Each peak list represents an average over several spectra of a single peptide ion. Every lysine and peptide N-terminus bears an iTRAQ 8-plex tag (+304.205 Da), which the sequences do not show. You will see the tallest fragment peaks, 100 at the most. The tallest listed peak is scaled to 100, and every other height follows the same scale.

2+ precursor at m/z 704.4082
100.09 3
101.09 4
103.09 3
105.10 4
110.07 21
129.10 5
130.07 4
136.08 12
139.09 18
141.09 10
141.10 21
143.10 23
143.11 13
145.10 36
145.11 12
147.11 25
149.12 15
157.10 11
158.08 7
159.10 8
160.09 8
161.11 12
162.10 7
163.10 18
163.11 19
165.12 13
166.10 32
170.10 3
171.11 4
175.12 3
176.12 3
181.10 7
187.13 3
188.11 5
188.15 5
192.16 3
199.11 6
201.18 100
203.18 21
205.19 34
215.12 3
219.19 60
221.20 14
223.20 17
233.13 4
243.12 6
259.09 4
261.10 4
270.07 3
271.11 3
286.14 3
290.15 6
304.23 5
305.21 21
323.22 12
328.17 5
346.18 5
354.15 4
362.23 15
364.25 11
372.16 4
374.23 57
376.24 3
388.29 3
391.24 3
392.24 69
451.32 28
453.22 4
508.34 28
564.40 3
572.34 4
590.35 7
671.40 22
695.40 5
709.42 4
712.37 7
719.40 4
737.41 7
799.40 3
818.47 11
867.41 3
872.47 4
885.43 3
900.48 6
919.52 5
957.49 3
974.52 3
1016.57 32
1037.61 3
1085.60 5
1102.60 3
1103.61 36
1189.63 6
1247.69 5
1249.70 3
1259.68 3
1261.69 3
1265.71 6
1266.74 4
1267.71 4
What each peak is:
451.32,y1 +K
508.34,y2 +G
671.40,y3 +Y
818.47,y4 +F
919.52,y5 +T
1016.57,y6 +P
392.24,b1 +S
590.35,b3 +PT
737.41,b4 +F
900.48,b5 +Y
957.49,b6 +G
572.34,b3-H2O
719.40,b4-H2O
364.25,a1
709.42,a4
872.47,a5
695.40,prec-H2O++
328.17,PTF-H2O internal
346.18,PTF internal
136.08,immonium Y
305.21,intact tag
Interpretation: SPTFYGK 99%
Modifications: only the fixed ones
Theoretical neutral mass: 1406.8019 Da
Cleavages seen: 6 of 6
Source protein: Hydrogenase-2 large chain (hybC, P0ACE0)
Residues: 367-373
Protein's organism: Escherichia coli
Stretches of unproven order: none

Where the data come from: The analysed material came from Escherichia coli. Frag. method: HCD.